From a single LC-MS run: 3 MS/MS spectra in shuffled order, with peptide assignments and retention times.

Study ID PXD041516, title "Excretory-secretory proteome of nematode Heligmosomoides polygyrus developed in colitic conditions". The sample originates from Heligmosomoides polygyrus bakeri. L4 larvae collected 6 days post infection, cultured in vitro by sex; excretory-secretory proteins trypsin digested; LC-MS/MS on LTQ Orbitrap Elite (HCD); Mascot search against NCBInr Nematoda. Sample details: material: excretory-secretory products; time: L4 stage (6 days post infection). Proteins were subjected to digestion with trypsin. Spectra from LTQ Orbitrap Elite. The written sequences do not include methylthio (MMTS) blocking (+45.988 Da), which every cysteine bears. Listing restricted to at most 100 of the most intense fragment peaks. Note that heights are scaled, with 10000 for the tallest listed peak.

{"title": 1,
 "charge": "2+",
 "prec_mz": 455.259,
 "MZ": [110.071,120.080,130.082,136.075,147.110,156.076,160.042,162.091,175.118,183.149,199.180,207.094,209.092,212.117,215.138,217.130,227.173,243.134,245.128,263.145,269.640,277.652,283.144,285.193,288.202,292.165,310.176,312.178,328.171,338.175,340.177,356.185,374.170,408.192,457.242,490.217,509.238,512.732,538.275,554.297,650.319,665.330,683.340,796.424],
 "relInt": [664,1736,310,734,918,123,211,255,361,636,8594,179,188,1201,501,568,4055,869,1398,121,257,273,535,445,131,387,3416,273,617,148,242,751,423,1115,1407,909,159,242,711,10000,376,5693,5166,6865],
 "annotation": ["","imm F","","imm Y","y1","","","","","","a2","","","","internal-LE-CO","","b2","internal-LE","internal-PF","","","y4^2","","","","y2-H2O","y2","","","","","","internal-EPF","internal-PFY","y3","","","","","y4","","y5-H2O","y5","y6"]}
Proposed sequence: ILEPFYK
Certainty: 99%
Elution time: 91.9 minutes

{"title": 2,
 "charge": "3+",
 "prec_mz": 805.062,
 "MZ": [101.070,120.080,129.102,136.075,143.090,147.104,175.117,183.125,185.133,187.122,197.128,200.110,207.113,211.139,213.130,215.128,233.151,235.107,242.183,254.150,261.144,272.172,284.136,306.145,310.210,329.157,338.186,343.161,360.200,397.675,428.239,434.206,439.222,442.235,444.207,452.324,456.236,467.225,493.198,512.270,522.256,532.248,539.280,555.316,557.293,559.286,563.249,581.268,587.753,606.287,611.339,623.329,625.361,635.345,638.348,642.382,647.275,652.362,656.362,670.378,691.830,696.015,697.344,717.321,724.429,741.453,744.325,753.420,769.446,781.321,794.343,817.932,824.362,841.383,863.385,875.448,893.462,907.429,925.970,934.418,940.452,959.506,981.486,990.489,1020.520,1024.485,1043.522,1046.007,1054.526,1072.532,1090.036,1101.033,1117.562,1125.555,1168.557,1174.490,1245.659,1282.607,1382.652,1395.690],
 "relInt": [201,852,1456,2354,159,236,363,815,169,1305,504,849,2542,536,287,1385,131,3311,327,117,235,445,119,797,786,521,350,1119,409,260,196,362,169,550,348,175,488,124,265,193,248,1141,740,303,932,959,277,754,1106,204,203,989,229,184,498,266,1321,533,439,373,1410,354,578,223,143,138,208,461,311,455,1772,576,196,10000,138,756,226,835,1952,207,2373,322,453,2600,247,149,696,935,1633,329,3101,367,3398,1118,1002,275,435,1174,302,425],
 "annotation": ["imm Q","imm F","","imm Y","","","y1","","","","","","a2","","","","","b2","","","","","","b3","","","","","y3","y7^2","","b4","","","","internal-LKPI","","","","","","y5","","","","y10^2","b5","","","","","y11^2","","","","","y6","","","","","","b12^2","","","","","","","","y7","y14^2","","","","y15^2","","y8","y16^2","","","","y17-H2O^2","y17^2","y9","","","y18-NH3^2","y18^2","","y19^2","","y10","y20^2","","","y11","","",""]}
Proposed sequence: YAAQETDEFLKPIIFN(+0.98)GDNAR
Certainty: 99%
Elution time: 118.9 minutes

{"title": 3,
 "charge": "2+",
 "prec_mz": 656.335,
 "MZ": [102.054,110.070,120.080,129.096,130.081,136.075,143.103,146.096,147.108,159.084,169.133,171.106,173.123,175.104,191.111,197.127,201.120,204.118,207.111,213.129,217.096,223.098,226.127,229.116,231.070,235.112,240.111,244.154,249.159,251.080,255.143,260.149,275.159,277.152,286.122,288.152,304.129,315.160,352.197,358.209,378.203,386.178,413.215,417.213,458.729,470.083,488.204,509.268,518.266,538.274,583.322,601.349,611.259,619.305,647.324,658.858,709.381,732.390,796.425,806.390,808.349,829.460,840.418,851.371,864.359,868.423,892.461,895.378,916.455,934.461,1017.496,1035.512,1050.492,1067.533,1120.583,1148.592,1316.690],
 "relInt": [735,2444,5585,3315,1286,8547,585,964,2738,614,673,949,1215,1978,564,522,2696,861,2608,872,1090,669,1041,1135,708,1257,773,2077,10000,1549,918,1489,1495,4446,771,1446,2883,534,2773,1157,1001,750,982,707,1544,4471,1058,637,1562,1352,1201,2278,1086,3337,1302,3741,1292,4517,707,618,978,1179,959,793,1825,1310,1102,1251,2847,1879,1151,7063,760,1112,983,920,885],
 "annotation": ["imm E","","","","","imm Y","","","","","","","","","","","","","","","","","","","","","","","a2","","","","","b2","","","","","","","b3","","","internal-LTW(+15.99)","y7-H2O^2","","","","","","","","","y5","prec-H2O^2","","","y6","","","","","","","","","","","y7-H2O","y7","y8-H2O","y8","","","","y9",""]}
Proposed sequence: YLTW(+15.99)LTNEQK
Certainty: 90%
Elution time: 79.3 minutes